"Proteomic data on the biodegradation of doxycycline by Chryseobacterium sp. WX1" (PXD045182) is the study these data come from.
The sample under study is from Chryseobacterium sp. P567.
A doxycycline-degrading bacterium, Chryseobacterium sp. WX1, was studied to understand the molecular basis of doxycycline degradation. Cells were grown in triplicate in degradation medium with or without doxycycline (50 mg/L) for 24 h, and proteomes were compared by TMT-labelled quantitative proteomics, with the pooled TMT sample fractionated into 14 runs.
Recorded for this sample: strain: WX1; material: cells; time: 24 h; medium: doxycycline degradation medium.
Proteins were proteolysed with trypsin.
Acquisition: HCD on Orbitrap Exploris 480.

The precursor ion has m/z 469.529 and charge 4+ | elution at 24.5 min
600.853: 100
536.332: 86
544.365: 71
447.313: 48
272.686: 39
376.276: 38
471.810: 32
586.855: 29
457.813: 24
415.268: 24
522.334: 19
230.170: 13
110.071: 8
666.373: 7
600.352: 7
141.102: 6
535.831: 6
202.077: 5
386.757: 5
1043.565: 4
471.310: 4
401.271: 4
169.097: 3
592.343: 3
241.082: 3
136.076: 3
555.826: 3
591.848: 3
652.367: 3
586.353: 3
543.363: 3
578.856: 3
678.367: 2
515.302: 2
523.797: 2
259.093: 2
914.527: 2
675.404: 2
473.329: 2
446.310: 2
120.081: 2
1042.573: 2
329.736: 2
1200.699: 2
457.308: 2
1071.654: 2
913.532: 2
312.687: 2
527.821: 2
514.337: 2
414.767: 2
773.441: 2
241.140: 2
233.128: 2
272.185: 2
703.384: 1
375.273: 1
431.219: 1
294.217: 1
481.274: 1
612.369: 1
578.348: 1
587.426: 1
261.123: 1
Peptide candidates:
  (tmt)-K(tmt)ANGLEEMPAK(tmt) [confident]
Modifications: a TMT 6/10/11-plex tag on the N-terminus, a TMT 6/10/11-plex tag on K1 and a TMT 6/10/11-plex tag on K11; Chemical formula: C74[13C]12H146N17[15N]3O23S; Share of listed intensity explained: 75%; Bond coverage: 10 of 10; Source protein: Fe-S cluster assembly ATPase SufC (sufC, A0A411DRM2); Residues whose order the peaks leave open: none
Interpreted peaks: y1 376.28, y2 447.31, y3 544.37, y3++ 272.69, y4 675.40, b1 587.43, b1++ 294.22, b2++ 329.74, b3++ 386.76, b4++ 415.27, b5++ 471.81, b6 1071.65, b6++ 536.33, b7 1200.70, b7++ 600.85, b8++ 666.37, b6-NH3++ 527.82, b7-H2O++ 591.85, b7-NH3++ 592.34, int(PA-CO) 141.10, int(PA) 169.10, int(EE-H2O) 241.08, int(EE) 259.09, tag ion 230.17